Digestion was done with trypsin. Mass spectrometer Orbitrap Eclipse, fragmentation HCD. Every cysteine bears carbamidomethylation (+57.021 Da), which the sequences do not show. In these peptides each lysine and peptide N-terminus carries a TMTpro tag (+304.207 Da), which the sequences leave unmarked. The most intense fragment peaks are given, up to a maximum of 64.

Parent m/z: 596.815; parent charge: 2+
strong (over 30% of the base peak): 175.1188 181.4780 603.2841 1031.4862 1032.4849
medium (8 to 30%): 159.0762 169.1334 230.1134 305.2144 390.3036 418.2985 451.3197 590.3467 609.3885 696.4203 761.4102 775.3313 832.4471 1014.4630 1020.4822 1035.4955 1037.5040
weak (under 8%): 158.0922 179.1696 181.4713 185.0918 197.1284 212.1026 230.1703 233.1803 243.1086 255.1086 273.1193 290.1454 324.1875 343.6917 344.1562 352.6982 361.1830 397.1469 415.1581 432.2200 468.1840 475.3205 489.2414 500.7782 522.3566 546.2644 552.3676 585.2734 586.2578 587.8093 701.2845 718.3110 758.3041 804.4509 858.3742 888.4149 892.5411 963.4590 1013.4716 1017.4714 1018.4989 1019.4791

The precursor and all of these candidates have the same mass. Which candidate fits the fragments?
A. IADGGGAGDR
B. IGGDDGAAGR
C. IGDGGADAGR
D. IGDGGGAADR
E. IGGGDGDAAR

IGDGGGAADR, listed as D.

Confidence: 99%
Peak identities: 158.0922 y1-NH3 | 175.1188 y1 | 243.1086 int. GGGA | 273.1193 y2-NH3 | 290.1454 y2 | 305.2144 intact tag | 344.1562 y3-NH3 | 361.1830 y3 | 390.3036 a1 | 418.2985 b1 | 432.2200 y4 | 475.3205 b2 | 489.2414 y5 | 546.2644 y6 | 585.2734 y7-H2O | 586.2578 y7-NH3 | 587.8093 parent-H2O²⁺ | 590.3467 b3 | 603.2841 y7 | 701.2845 y8-NH3 | 718.3110 y8 | 758.3041 y9-NH3 | 761.4102 b6 | 775.3313 y9 | 804.4509 a7 | 832.4471 b7